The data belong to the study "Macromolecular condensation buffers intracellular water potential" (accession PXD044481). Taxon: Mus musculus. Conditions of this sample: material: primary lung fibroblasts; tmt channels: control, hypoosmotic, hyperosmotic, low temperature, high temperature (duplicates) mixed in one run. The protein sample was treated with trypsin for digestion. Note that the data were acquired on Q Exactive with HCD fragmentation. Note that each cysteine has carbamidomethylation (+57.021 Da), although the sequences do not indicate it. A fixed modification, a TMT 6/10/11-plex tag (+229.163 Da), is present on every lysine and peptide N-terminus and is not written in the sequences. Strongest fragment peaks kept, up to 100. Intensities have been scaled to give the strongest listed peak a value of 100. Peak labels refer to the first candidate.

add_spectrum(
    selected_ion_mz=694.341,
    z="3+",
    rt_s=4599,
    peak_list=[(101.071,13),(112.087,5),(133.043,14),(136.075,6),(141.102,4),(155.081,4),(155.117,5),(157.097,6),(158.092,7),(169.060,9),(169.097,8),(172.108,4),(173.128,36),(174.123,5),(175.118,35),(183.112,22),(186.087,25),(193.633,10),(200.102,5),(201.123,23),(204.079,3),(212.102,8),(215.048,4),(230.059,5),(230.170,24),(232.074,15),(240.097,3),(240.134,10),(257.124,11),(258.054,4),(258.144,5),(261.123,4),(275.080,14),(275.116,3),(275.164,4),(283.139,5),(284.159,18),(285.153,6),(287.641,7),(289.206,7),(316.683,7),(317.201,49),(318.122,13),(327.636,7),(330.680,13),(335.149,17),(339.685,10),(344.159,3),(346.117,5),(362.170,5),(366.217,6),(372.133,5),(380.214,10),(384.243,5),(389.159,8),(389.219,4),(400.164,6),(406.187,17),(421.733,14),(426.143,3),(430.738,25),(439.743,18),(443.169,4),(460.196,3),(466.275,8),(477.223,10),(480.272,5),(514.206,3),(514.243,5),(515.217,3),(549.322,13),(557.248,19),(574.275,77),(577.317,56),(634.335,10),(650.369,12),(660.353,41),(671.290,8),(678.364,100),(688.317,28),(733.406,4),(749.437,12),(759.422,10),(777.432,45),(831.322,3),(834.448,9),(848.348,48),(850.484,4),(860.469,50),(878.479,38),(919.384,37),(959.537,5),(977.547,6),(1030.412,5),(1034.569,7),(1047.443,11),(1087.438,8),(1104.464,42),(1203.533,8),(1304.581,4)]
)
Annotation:
| m/z | ion |
|---|---|
| 175.118 | y1 +R |
| 335.149 | y2 +C |
| 406.187 | y3 +A |
| 477.223 | y4 +A |
| 574.275 | y5 +P |
| 287.641 | y5²⁺ |
| 688.317 | y6 +N |
| 848.348 | y7 +C |
| 919.384 | y8 +A |
| 460.196 | y8²⁺ |
| 1047.443 | y9 +Q |
| 1104.464 | y10 +G |
| 1203.533 | y11 +V |
| 1304.581 | y12 +T |
| 317.201 | b1 +S |
| 577.317 | b3 +PY |
| 678.364 | b4 +T |
| 777.432 | b5 +V |
| 878.479 | b6 +T |
| 977.547 | b7 +V |
| 1034.569 | b8 +G |
| 158.092 | y1-NH3 |
| 318.122 | y2-NH3 |
| 389.159 | y3-NH3 |
| 557.248 | y5-NH3 |
| 671.290 | y6-NH3 |
| 831.322 | y7-NH3 |
| 1030.412 | y9-NH3 |
| 1087.438 | y10-NH3 |
| 660.353 | b4-H2O |
| 759.422 | b5-H2O |
| 860.469 | b6-H2O |
| 959.537 | b7-H2O |
| 289.206 | a1 |
| 549.322 | a3 |
| 650.369 | a4 |
| 749.437 | a5 |
| 850.484 | a6 |
| 141.102 | internal PA-CO |
| 157.097 | internal VG |
| 169.097 | internal PA |
| 172.108 | internal QA-CO |
| 173.128 | internal TV-CO |
| 183.112 | internal TV-H2O |
| 186.087 | internal GQ |
| 200.102 | internal QA |
| 201.123 | internal TV |
| 204.079 | internal AC-CO |
| 212.102 | internal NP |
| 232.074 | internal AC |
| 240.134 | internal PAA |
| 257.124 | internal GQA |
| 258.144 | internal TVG |
| 261.123 | internal PY |
| 275.080 | internal CN |
| 283.139 | internal NPA |
| 285.153 | internal VGQ |
| 344.159 | internal PYT-H2O |
| 346.117 | internal ACN |
| 362.170 | internal PYT |
| 372.133 | internal CNP |
| 400.164 | internal PAAC |
| 443.169 | internal ACNP |
| 101.071 | imm Q |
| 112.087 | imm R-NH3 |
| 133.043 | imm C(cam) |
| 136.075 | imm Y |
| 230.170 | cleaved tag |
Possible peptides: {"SPYTVTVGQACNPAACR": "99%"}
Formula: C84[13C]4H142N25[15N]O28S2
Calculated mass: 2080.0033 Da
Matched intensity: 83%
Backbone bonds with an ion: 15 of 16
Protein: Filamin-A (Flna, Q8BTM8)
Protein's organism: Mus musculus